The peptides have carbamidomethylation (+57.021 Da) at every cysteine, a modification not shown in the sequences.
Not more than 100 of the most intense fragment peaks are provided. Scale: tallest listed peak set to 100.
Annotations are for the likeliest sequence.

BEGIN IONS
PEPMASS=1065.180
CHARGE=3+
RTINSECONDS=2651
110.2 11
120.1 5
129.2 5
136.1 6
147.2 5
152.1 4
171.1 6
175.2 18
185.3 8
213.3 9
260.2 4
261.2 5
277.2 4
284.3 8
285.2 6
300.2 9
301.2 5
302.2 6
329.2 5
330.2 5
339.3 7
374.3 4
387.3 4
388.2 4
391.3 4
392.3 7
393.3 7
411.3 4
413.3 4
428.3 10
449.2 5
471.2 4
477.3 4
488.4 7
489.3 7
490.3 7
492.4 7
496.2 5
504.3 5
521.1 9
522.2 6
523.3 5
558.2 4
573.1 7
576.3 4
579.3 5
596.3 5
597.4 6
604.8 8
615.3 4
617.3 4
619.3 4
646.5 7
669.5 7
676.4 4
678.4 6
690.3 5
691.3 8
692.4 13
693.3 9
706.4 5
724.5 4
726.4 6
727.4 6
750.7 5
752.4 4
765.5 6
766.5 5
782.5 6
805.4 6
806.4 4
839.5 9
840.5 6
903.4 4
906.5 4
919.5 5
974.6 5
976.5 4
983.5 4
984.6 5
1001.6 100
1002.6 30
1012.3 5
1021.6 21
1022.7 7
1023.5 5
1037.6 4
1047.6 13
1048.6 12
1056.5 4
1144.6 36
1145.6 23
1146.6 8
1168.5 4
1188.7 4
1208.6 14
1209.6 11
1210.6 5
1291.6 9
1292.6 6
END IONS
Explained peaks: b(28)-H2O+++ or b(28)-NH3+++ = 1001.6, y(1) = 175.2, y(11) = 1208.6, Imm-H = 110.2, y(11) isotope = 1209.6, y(9)++ = 521.1, b(2) = 213.3, b(24)++ = 1291.6, a(2) = 185.3, b(3) = 284.3, y(6) = 669.5, y(14)++ = 782.5, Imm-F = 120.1, b(6) = 617.3, b(11) = 1168.5, y(8) = 903.4, b(4) = 413.3, y(3) = 387.3
Proposed sequence: VLAEM(+15.99)GHGDEIIFSDAHFPAHSM(+15.99)GPQVIR 99%
Mods: oxidation on M5 and oxidation on M23; Explained intensity: 30%; Bond coverage: 13 of 28; Protein match: L-fucose mutarotase (fucU, P0AEP0); Protein positions: 16-44; Stretches of unproven order: V1-L2, M5-G6, H7-I11, I12-D15, A16-F18, P19-A20, S22-M23, P25-Q26, V27-I28

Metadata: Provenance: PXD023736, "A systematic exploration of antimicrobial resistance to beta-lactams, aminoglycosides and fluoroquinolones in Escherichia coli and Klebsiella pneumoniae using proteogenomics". Biological source: Escherichia coli. Recorded for this sample: material: cell pellet; medium: Mueller-Hinton II broth; time: overnight culture. Digestion: trypsin. Precursors were fragmented using HCD; instrument: Orbitrap Fusion Lumos. Fragment tolerance: 0.5 m/z.